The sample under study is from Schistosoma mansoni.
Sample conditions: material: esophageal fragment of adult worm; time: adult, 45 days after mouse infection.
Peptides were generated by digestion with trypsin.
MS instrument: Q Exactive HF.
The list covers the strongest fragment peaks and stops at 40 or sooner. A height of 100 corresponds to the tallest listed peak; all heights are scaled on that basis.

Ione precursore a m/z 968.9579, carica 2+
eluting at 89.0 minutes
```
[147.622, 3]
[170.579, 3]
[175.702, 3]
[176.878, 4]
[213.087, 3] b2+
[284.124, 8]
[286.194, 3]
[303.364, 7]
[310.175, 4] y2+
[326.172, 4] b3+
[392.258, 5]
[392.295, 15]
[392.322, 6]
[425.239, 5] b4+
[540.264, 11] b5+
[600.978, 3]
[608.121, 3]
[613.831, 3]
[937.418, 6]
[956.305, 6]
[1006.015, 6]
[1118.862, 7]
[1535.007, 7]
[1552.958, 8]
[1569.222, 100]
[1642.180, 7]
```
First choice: (pyro)-QTIVDLWSTDDGVVDYK - probable
Molecular formula: C87H129N19O31
Calculated mass: 1935.9102 Da
Mass error: -4.6 ppm
Cleavages seen: 5 of 16
Precursor neutral mass: 1935.901 Da